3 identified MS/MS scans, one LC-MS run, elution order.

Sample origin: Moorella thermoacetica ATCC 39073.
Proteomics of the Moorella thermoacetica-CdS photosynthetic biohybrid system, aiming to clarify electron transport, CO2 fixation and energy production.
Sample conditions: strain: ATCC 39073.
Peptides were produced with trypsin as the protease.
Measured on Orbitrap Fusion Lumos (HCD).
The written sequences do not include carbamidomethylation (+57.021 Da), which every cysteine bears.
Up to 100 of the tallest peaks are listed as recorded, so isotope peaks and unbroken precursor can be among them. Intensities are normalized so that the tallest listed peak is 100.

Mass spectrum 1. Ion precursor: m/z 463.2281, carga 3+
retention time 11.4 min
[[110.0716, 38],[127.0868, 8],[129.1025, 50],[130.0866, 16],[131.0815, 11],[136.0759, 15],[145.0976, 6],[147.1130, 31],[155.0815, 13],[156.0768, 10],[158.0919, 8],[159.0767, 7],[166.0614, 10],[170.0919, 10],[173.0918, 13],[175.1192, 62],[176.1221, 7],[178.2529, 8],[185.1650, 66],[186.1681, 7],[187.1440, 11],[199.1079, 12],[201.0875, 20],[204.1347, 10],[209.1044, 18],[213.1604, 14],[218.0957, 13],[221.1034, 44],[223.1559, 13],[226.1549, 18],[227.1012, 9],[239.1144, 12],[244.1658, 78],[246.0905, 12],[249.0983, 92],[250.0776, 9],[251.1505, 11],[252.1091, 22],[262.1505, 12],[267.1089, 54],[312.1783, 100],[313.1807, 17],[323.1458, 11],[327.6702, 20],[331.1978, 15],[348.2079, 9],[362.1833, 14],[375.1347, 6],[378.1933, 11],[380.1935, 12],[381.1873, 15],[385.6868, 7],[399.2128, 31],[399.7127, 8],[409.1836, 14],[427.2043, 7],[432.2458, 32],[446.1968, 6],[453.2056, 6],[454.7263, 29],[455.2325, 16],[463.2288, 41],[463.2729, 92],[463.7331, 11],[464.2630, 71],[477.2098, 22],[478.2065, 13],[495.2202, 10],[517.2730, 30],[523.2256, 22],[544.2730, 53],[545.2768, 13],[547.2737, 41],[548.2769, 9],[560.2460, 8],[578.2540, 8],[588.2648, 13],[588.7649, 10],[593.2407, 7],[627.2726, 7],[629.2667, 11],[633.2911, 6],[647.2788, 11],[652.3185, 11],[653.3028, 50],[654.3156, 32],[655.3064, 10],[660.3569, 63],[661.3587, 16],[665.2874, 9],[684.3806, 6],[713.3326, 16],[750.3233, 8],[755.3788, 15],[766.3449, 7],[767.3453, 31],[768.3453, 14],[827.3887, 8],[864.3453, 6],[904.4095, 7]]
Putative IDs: {"LVAEAHNPEN(deam)HR": 0.99}
Mods: deamidation on N10 | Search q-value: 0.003
Matched peaks:
175.12  y1
312.18  y2
427.20  y3
653.30  y5
767.35  y6
904.41  y7
588.26  y10^2
213.16  b2
158.09  y1-NH3
750.32  y6-NH3
185.17  a2
463.23  p^3
323.15  int. AHN
409.18  int. AEAH
478.21  int. HNPE
110.07  imm H
176.12  y1+i
186.17  a2+i
313.18  y2+i
588.76  y10^2+i
768.35  y6+i

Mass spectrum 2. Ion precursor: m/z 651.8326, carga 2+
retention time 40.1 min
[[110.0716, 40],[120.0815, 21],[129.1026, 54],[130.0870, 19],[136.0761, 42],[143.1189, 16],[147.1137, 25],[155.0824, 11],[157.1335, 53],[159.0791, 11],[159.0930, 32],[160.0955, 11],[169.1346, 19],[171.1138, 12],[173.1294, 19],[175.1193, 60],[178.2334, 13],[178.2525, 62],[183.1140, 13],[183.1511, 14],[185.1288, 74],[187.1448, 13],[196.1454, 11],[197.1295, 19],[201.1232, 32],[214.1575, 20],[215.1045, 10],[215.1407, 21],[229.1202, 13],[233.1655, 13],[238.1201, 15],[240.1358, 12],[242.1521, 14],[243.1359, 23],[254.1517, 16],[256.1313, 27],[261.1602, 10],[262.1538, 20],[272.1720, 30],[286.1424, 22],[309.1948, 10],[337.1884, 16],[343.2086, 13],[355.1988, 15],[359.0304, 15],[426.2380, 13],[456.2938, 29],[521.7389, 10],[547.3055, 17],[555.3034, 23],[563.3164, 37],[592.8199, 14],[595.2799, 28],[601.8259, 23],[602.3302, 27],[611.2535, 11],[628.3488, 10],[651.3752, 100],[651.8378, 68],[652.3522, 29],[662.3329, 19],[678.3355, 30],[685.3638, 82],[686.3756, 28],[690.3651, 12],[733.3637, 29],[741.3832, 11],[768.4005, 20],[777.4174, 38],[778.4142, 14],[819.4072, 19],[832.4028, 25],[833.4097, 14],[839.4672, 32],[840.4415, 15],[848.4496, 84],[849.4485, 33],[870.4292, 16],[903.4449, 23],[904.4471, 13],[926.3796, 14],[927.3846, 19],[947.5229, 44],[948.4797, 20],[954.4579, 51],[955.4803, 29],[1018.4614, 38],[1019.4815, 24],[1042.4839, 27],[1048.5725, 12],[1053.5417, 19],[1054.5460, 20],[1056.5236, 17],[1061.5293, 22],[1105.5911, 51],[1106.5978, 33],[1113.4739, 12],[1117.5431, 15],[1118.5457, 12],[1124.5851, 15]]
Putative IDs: {"IAVDAM(ox)GGDLAPR isolated at M+1": 0.99}
Mods: oxidation on M6 | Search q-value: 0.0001
Matched peaks:
175.12  y1
272.17  y2
343.21  y3
456.29  y4
628.35  y6
685.36  y7
832.40  y8
903.44  y9
1018.46  y10
1117.54  y11
185.13  b2
768.40  y8-CH4SO
157.13  a2
833.41  y8+i
904.45  y9+i
1118.55  y11+i

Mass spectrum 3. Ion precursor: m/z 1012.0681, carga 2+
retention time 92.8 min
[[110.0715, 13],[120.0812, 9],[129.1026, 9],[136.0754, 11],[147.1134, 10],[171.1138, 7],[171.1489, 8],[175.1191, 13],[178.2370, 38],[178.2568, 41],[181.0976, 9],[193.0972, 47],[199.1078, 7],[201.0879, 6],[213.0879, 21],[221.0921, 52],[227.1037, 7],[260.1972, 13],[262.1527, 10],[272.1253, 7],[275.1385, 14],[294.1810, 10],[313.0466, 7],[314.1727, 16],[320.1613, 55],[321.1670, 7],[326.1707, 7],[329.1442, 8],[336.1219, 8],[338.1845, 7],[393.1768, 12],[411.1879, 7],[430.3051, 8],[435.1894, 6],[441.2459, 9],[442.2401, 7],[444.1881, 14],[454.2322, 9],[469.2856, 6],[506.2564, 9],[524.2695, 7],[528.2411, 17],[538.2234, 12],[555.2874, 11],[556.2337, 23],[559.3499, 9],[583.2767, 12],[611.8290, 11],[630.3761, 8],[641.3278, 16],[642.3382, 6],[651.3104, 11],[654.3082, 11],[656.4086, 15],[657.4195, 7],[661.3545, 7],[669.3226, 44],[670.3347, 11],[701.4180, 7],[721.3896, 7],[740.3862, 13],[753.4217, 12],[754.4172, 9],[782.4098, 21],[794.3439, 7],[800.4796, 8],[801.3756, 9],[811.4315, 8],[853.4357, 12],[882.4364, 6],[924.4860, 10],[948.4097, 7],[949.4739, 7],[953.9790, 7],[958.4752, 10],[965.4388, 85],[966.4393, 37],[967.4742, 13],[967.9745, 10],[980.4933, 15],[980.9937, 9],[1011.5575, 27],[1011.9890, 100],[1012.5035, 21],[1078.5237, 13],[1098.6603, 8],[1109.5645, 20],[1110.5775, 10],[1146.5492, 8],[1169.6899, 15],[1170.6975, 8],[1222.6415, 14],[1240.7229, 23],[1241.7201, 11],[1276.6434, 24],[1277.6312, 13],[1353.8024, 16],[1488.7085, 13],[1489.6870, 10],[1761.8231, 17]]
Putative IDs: {"TTESHLIAAGGAIVAAEAVLK isolated at M+1": 0.99}
Mods: none | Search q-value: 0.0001
Matched peaks:
147.11  y1
260.20  y2
430.31  y4
559.35  y5
630.38  y6
701.42  y7
800.48  y8
1098.66  y12
1169.69  y13
1240.72  y14
1353.80  y15
556.23  b5
669.32  b6
782.41  b7
853.44  b8
924.49  b9
1109.56  b12
555.29  b12^2
1222.64  b13
611.83  b13^2
661.35  b14^2
129.10  y1-H2O
538.22  b5-H2O
651.31  b6-H2O
528.24  a5
641.33  a6
272.13  int. AAE
338.18  int. SHL
110.07  imm H
1110.58  b12+i
1170.70  y13+i
1241.72  y14+i